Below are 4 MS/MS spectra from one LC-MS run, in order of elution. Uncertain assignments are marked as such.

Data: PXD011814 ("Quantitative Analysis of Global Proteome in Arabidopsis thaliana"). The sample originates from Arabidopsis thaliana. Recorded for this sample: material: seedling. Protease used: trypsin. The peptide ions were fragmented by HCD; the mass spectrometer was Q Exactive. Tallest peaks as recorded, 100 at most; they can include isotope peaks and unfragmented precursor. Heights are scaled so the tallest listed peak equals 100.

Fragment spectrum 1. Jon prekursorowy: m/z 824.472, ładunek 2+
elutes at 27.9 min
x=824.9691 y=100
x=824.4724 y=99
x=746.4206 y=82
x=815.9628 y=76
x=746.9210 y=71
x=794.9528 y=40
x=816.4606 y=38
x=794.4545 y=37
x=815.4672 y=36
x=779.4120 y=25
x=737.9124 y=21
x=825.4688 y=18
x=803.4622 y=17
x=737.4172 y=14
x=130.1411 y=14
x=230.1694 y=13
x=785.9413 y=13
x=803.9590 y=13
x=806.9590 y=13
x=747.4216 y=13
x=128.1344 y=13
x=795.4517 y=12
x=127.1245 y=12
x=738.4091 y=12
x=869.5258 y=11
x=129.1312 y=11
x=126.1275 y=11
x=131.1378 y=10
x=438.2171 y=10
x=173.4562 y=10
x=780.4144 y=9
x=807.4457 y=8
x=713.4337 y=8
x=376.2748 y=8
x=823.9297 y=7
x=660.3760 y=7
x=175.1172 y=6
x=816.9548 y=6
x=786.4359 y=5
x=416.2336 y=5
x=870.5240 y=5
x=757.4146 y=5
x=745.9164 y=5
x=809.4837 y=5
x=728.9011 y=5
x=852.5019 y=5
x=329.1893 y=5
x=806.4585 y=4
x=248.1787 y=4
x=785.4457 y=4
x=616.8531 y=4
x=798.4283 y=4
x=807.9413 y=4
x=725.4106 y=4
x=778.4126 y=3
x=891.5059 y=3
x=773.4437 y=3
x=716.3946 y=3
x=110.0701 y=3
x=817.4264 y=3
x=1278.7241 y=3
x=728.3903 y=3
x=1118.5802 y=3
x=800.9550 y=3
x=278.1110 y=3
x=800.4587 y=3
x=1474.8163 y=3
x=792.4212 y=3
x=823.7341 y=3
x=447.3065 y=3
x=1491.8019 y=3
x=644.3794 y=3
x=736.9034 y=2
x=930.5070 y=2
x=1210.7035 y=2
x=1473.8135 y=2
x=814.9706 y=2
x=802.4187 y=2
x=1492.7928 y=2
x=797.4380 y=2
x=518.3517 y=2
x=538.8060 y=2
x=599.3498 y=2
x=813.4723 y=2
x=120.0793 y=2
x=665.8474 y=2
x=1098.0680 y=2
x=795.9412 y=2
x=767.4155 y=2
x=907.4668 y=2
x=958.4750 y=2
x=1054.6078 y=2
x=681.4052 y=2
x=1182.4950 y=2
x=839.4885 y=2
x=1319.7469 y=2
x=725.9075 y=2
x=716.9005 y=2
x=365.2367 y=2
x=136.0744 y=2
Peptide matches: unknown

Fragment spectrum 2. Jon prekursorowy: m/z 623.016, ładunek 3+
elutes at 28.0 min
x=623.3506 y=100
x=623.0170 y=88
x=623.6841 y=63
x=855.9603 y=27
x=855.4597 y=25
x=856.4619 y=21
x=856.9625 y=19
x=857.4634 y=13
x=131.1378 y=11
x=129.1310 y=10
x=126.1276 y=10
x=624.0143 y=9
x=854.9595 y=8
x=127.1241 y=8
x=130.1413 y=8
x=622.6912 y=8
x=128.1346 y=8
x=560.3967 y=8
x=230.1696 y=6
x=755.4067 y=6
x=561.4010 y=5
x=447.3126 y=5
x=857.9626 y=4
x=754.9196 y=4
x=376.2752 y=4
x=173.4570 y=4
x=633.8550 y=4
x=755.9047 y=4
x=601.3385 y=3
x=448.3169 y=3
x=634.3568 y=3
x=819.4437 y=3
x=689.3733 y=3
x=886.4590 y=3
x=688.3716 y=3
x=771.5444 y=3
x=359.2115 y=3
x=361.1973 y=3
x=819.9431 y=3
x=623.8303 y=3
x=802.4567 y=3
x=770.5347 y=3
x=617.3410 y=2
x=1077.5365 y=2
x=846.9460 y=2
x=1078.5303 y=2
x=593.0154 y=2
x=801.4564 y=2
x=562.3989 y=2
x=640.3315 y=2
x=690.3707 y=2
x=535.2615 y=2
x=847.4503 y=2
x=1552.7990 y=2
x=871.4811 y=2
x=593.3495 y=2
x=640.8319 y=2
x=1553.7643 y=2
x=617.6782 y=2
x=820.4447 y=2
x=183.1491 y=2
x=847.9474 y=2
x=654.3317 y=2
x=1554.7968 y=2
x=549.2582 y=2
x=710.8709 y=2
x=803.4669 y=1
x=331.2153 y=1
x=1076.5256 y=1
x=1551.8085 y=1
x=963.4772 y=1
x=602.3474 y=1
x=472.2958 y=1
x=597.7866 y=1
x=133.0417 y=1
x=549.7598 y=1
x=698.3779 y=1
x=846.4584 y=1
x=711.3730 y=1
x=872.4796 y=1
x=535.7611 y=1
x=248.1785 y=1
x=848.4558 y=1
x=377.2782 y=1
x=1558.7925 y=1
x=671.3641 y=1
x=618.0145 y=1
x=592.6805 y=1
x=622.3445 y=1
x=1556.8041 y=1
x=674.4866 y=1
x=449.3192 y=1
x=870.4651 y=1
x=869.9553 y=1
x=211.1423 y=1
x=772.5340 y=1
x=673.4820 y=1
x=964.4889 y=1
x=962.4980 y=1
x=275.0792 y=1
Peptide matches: unassigned

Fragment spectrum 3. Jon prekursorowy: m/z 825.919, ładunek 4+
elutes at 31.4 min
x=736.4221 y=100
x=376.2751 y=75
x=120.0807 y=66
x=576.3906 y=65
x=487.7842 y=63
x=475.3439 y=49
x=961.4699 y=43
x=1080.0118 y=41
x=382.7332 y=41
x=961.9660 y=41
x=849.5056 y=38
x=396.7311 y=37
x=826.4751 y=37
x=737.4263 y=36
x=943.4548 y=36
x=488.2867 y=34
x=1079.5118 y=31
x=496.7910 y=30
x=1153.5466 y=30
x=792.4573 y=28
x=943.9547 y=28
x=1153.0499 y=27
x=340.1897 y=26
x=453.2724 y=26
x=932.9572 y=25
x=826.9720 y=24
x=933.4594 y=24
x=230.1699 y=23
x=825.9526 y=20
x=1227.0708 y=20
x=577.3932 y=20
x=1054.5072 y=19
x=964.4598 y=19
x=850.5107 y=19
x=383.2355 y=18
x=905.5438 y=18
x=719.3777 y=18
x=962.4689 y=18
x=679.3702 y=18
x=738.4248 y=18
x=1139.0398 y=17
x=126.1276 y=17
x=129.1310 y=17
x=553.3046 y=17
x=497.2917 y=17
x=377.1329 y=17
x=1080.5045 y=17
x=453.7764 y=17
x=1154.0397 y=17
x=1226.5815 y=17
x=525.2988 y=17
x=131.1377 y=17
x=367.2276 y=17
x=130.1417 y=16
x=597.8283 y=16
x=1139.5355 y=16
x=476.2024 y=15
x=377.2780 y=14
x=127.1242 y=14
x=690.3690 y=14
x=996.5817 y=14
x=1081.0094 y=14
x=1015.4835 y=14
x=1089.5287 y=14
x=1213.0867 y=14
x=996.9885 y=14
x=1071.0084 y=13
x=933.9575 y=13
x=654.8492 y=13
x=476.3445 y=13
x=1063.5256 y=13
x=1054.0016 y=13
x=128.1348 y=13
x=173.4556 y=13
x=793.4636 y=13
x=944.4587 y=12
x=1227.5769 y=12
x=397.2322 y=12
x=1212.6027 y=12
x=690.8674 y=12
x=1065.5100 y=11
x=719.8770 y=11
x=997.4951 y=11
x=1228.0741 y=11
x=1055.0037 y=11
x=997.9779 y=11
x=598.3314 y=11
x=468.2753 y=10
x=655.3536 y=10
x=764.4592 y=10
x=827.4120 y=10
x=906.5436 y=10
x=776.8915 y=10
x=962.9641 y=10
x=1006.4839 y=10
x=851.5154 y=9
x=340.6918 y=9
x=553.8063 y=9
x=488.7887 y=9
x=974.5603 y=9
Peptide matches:
#1 [+229.1629]-HTGPGILSM[+15.9949]ANAGANTNGSQFFIC[+57.0215]TEK[+229.1629] picked at isotope +3: 0.65
#2 [+229.1629]-HTGPGILSM[+15.9949]ANAGANTN[+0.9840]GSQFFIC[+57.0215]TEK[+229.1629] picked at isotope +2: 0.10
The extra dalton could be deamidation or an isotope peak.
Fragment annotation for the leading candidate:
y1	376.2751
b1	367.2276
b2	468.2753
b3	525.2988
b5	679.3702
b5++	340.1897
b6	792.4573
b6++	396.7311
b7	905.5438
b7++	453.2724
b8++	496.7910
y15-NH3++	943.4548
y18-H2O++	1071.0084
b8-H2O	974.5603
b8-H2O++	487.7842
b20-H2O++	1054.0016
b20-NH3++	1054.5072
a6	764.4592
immonium F	120.0807
cleaved tag	230.1699
reporter	126.1276
reporter	127.1242
reporter	128.1348
reporter	129.1310
reporter	130.1417
reporter	131.1377
b5++ iso1	340.6918
y1 iso1	377.2780
b6++ iso1	397.2322
b7++ iso1	453.7764
b8-H2O++ iso1	488.2867
b8-H2O++ iso2	488.7887
b8++ iso1	497.2917
b6 iso1	793.4636
b7 iso1	906.5436
y15-NH3++ iso1	943.9547
y15-NH3++ iso2	944.4587
b20-NH3++ iso1	1055.0037

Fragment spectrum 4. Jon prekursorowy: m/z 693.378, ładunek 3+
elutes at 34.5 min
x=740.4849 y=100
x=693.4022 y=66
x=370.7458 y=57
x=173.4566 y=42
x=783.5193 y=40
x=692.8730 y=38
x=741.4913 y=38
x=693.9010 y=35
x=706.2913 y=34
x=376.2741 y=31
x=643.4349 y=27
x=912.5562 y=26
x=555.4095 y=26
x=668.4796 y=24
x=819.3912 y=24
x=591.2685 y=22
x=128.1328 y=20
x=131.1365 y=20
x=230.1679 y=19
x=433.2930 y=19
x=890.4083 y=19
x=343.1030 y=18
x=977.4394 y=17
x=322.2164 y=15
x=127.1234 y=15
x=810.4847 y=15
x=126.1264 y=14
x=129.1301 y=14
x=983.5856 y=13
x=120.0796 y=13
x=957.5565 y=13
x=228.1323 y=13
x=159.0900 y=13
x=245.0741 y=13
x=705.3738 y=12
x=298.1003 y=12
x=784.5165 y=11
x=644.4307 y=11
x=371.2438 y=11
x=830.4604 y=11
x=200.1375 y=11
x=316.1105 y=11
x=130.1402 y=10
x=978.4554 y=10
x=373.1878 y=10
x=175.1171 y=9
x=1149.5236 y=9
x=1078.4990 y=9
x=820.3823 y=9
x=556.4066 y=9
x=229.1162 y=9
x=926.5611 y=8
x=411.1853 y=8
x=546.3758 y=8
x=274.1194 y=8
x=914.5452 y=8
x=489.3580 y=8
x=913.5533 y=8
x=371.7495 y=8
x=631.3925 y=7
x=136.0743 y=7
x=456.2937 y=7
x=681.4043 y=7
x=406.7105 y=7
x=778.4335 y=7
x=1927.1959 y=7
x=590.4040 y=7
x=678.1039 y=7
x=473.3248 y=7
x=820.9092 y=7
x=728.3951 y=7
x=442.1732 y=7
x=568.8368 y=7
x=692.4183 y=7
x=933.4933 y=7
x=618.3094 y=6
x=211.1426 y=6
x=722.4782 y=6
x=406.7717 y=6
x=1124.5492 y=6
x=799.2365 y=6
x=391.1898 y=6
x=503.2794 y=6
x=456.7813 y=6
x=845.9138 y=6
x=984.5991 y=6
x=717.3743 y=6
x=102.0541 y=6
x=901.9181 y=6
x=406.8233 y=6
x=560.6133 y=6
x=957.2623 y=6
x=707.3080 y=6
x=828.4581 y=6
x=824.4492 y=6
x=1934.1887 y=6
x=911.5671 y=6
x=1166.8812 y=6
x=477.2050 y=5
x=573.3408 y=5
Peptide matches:
#1 [+229.1629]-ILLLDEATSALDAESER picked at isotope +3: 0.99
Molecular formula: C86[13C]4H152N21[15N]O33; Bonds covered: 9 of 16; Residues whose order the peaks leave open: I1-E6, A13-E14, S15-E16
Fragment annotation:
y1	175.1171
y3	391.1898
y5	591.2685
y6	706.2913
y7	819.3912
y8	890.4083
y9	977.4394
y10	1078.4990
y11	1149.5236
b6	926.5611
y3-H2O	373.1878
immonium E	102.0541
cleaved tag	230.1679
reporter	126.1264
reporter	127.1234
reporter	128.1328
reporter	129.1301
reporter	130.1402
reporter	131.1365